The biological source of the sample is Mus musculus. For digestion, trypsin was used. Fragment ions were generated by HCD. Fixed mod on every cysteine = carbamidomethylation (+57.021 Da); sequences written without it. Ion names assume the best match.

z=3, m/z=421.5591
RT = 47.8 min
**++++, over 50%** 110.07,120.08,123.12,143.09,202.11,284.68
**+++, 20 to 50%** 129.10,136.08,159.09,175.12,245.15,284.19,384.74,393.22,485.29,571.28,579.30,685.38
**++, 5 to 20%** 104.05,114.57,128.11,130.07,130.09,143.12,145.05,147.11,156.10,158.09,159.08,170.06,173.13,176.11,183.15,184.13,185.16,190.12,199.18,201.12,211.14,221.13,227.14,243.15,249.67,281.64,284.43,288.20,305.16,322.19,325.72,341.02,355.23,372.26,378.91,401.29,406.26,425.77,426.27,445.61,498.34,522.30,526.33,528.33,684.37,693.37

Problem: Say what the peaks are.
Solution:
y1 +R	175.12
y2 +F	322.19
y3 +A	393.22
y4 +W	579.30
b6	571.28
b7 +I	684.37
y1-NH3	158.09
y2-NH3	305.16
y4-NH3^2	281.64
b2-H2O^2	120.08
W immonium	159.09

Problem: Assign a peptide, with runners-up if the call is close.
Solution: KQGEGAIWAFR
Probability: 99%

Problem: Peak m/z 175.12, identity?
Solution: Peak m/z 175.12 -> y1: the last residue (R), charge 1+.

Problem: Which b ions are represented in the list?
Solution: b6 and b7.